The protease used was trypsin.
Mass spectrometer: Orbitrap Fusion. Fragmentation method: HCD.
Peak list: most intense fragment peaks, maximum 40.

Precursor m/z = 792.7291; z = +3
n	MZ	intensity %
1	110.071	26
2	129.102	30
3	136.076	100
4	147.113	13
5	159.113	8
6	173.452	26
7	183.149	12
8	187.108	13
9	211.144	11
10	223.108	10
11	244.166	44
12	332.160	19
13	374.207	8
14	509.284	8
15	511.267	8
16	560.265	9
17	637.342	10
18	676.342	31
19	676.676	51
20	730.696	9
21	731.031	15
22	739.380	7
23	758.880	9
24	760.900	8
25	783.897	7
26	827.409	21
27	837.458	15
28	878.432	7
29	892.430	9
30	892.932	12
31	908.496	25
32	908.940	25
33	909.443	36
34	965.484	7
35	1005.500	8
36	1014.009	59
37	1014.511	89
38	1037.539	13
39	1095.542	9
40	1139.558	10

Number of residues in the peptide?
The peptide has 21 residues.

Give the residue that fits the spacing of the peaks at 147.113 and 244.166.
The gap amounts to 97.053; the matching residue is proline (P) at residue mass 97.053.

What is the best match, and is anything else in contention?
VSYPIYHIDNHEASLQAGHPK, very strong, 99%

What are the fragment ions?
147.113 -> y1, 244.166 -> y2, 509.284 -> y5, 637.342 -> y6, 837.458 -> y8, 908.496 -> y9, 1037.539 -> y10, 758.880 -> y14^2, 827.409 -> y15^2, 908.940 -> y16^2, 965.484 -> y17^2, 1014.009 -> y18^2, 676.342 -> y18^3, 1095.542 -> y19^2, 730.696 -> y19^3, 187.108 -> b2, 129.102 -> y1-18, 1005.500 -> y18-17^2, 332.160 -> b3-18, 159.113 -> a2, 183.149 -> internal PI-28, 211.144 -> internal PI, 374.207 -> internal YPI, 511.267 -> internal PIYH, 739.380 -> internal PIYHID, 110.071 -> H immonium, 136.076 -> Y immonium, 676.676 -> y18^3 isotope, 731.031 -> y19^3 isotope, 909.443 -> y16^2 isotope, 1014.511 -> y18^2 isotope